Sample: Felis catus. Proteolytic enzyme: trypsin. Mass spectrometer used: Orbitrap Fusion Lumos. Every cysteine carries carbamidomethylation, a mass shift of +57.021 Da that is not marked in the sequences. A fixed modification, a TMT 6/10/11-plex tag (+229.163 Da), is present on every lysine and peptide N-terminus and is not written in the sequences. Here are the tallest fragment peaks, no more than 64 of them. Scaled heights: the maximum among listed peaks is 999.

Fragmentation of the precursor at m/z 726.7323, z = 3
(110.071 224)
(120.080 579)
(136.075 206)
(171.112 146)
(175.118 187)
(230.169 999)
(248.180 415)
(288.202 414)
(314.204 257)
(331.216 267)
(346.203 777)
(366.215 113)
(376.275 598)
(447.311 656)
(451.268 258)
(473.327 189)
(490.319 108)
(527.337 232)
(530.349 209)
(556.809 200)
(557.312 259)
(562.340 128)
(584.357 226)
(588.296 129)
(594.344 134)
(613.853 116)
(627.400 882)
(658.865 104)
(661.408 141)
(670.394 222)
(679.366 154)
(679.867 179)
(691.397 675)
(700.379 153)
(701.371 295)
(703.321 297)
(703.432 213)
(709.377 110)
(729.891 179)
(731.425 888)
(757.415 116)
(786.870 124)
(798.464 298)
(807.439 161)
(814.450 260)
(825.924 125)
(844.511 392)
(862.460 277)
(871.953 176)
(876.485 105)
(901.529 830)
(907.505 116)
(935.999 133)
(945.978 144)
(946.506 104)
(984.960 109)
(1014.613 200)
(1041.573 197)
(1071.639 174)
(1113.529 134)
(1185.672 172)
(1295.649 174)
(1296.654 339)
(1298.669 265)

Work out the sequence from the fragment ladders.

Since the precursor at m/z 726.7323 has charge 3+, its neutral mass is 2177.175 Da.

y series, reading in from the C-terminus, initial value water plus a proton (19.018):
y1 376.275: +357.257 = K(+229.16)
y2 447.311: +71.036 = A
y3 594.344: +147.033 = M(+15.99)
y4 691.397: +97.053 = P
y6 862.460: +171.063 = perhaps G + N (order unknown)
Step from the final y ion to the whole peptide (MH+): 1315.72 = a stretch of undetermined residues

Start at 1.007 (a proton) and follow the b series from the N-terminus:
b1 331.216: +330.209 = T with the terminal +229.16
b3 527.337: +196.121 = perhaps P + V (order unknown)
b4 584.357: +57.020 = G
b5 731.425: +147.068 = F
b6 844.511: +113.086 = L/I
b7 901.529: +57.018 = G
b8 1014.613: +113.084 = L/I
b9 1071.639: +57.026 = G
b10 1185.672: +114.033 = N

Across the two ladders, b 1185.672 to the complement of y 862.460: 131.06 = M

What the steps support is T<196.121>GFLGLGNM<171.063>PM[Oxidation]AK; they leave the rest open. Read L as L or I.

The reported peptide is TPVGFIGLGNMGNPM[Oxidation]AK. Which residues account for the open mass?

PV weighs 196.121, for the gap of 196.121.
GN weighs 171.064, for the gap of 171.063.
The peptide's calculated mass is 2177.174 Da.

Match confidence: 99%
Identified fragments: 120.08 imm(F), 171.11 int(IG), 230.17 whole tag, 314.20 y4-CH4SO^2, 331.22 b1, 346.20 y4^2, 376.28 y1, 447.31 y2, 527.34 b3, 530.35 y3-CH4SO, 584.36 b4, 594.34 y3, 627.40 y4-CH4SO, 691.40 y4, 703.43 a5, 731.43 b5, 798.46 y6-CH4SO, 844.51 b6, 862.46 y6, 901.53 b7, 1014.61 b8, 1071.64 b9, 1185.67 b10